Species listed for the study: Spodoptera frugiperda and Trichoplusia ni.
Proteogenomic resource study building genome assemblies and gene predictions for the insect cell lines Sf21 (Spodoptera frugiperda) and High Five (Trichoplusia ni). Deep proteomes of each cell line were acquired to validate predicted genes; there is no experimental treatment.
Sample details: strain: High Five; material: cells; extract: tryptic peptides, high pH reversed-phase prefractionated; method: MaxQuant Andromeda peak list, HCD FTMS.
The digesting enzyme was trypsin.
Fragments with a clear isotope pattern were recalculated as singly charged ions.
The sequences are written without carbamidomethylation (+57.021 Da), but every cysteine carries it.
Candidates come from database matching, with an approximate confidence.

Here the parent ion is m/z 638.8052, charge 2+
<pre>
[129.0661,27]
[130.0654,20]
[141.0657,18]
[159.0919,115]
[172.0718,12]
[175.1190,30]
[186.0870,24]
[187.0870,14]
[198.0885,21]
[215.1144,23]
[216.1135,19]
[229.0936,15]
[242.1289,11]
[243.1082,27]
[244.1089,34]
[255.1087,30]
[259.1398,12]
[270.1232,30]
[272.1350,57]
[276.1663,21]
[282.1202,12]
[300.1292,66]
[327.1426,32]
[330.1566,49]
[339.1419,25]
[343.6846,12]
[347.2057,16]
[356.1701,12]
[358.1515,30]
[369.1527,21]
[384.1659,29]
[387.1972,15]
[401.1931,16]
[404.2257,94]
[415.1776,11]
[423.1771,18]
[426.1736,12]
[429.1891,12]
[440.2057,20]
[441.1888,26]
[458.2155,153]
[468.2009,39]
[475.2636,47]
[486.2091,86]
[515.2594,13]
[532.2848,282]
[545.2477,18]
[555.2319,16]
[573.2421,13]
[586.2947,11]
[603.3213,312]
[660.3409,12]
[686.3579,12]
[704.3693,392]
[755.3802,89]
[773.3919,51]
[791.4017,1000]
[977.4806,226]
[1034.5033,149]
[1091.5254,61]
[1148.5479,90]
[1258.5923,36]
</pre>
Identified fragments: 175.1190 = y1 +R, 276.1663 = y2 +T, 347.2057 = y3 +A, 404.2257 = y4 +G, 475.2636 = y5 +A, 532.2848 = y6 +G, 603.3213 = y7 +A, 704.3693 = y8 +T, 791.4017 = y9 +S, 977.4806 = y10 +W, 1034.5033 = y11 +G, 1091.5254 = y12 +G, 1148.5479 = y13 +G, 129.0661 = b2 +GA, 186.0870 = b3 +G, 243.1082 = b4 +G, 300.1292 = b5 +G, 486.2091 = b6 +W, 573.2421 = b7 +S, 259.1398 = y2-NH3, 387.1972 = y4-NH3, 515.2594 = y6-NH3, 586.2947 = y7-NH3, 686.3579 = y8-H2O, 343.6846 = y8-H2O++, 773.3919 = y9-H2O, 282.1202 = b5-H2O, 468.2009 = b6-H2O, 555.2319 = b7-H2O, 215.1144 = a4, 272.1350 = a5, 458.2155 = a6, 545.2477 = a7, 172.0718 = internal GGG, 216.1135 = internal GW-CO, 244.1089 = internal GW, 358.1515 = internal GGGW, 159.0919 = imm(W)
Putative peptide: GAGGGWSTAGAGATR
Probability: 99%
Formula: C52H81N19O19
Precursor mass error: +0.2 ppm
Share of listed intensity explained: 86%
Bond coverage: 13 of 14
Organism: Trichoplusia ni
Observed mass: 1275.596 Da